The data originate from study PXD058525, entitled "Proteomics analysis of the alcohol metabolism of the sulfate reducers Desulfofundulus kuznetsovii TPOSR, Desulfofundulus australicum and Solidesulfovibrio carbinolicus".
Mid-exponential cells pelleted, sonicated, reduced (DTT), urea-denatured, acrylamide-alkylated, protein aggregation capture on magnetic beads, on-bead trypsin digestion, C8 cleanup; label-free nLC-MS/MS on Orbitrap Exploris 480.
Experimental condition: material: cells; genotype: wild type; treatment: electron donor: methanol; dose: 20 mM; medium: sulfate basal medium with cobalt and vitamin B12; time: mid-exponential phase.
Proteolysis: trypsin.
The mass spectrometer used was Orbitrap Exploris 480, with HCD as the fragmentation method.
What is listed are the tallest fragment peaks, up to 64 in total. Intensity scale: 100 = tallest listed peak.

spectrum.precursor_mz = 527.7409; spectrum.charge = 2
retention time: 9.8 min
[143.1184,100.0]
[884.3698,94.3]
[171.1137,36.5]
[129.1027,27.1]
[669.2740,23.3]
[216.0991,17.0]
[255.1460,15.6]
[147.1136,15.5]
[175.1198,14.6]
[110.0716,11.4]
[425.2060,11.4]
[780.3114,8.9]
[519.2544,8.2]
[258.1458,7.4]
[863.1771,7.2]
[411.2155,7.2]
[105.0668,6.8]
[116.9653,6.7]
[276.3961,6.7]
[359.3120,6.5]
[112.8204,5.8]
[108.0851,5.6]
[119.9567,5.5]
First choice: AVSQEDYDK
How sure: very strong
Mods: none | Elemental formula: C44H67N11O19 | Monoisotopic mass: 1053.4615 Da | Intensity explained: 76% | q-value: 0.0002
Peak labels: 129.10 y1-H2O | 143.12 a2 | 147.11 y1 | 171.11 b2 | 216.10 int SQ | 258.15 b3 | 425.21 y3 | 669.27 y5 | 780.31 y6-NH3 | 884.37 y7